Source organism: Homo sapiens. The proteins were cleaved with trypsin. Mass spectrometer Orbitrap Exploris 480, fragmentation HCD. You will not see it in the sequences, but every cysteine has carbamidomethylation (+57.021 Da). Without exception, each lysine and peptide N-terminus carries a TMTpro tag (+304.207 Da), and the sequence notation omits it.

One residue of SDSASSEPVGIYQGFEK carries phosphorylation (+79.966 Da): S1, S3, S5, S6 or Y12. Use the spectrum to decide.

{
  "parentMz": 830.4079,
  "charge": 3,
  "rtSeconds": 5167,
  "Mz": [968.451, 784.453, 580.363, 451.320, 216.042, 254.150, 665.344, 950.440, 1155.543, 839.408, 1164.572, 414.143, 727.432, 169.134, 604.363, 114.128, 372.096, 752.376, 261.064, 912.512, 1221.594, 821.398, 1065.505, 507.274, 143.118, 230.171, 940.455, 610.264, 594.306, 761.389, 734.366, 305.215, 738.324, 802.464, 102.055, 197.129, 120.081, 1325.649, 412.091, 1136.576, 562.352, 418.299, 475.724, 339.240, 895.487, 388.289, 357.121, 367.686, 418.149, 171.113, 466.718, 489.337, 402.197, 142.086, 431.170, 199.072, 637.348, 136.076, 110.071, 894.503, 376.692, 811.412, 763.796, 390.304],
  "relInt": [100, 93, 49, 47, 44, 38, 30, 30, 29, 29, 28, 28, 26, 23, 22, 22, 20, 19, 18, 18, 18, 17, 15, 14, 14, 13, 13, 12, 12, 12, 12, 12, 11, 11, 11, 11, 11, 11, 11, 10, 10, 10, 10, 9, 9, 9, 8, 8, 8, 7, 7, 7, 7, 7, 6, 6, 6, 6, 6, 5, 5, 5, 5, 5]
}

A fit to b6 at 839.408, b7 at 968.451 and y6 at 1155.543 is obtained with Y12 and not with S6. Ion evidence (b6 at 839.408, b7 at 968.451 and y6 at 1155.543) fits Y12, not S5. ion(s): b4 at 665.344, b7 at 968.451 and y6 at 1155.543 | fits: Y12 | does not fit: S3. Site assignment: Y12 (SDSASSEPVGIY[+79.9663]QGFEK).

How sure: confident, 99%
Interpreted peaks:
m/z 102.055: immonium E
m/z 120.081: immonium F
m/z 136.076: immonium Y
m/z 143.118: internal GI-CO
m/z 169.134: internal PV-CO
m/z 171.113: internal GI
m/z 197.129: internal PV
m/z 216.042: immonium Y(ph)
m/z 254.150: internal PVG
m/z 305.215: tag ion
m/z 357.121: internal IY[+79.9663]
m/z 372.096: internal Y[+79.9663]Q
m/z 414.143: internal GIY[+79.9663]
m/z 451.320: y1
m/z 507.274: b2
m/z 562.352: y2-H2O
m/z 580.363: y2
m/z 594.306: b3
m/z 610.264: internal PVGIY[+79.9663]
m/z 637.348: a4
m/z 665.344: b4
m/z 727.432: y3
m/z 734.366: b5-H2O
m/z 738.324: internal PVGIY[+79.9663]Q
m/z 752.376: b5
m/z 761.389: y10(2+)
m/z 784.453: y4
m/z 811.412: a6
m/z 821.398: b6-H2O
m/z 839.408: b6
m/z 894.503: y5-H2O
m/z 895.487: y5-NH3
m/z 912.512: y5
m/z 940.455: a7
m/z 950.440: b7-H2O
m/z 968.451: b7
m/z 1065.505: b8
m/z 1136.576: a9
m/z 1155.543: y6
m/z 1164.572: b9
m/z 1221.594: b10
m/z 1325.649: y8